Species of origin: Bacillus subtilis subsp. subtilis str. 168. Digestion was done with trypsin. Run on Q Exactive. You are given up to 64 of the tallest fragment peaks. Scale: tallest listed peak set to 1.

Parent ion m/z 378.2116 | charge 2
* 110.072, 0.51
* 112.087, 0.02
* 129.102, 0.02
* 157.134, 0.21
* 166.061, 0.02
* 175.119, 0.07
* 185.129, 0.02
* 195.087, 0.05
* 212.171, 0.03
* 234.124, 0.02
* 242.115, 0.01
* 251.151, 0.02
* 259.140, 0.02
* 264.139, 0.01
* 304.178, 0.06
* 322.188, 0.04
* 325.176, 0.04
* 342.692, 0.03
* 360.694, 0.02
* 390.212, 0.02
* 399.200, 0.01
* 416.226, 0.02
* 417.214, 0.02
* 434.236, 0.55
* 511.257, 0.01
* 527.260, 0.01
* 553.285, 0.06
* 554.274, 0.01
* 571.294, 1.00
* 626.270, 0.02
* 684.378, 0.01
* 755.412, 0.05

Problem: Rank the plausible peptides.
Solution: {"ALHGTTR": 0.95}

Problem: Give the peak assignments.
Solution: y1 175.12; y4 434.24; y5 571.29; y6 684.38; y6 2+ 342.69; b2 185.13; b3 322.19; y2-NH3 259.14; y4-H2O 416.23; y4-NH3 417.21; y5-H2O 553.29; y5-NH3 554.27; b3-H2O 304.18; a2 157.13; prec 755.41; internal-HG 195.09; internal-LH 251.15; H immonium 110.07; R-NH3 immonium 112.09

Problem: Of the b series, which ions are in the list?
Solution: b2 and b3.

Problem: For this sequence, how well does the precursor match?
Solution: The m/z should be 378.2116 in theory, so the error is +0.1 ppm.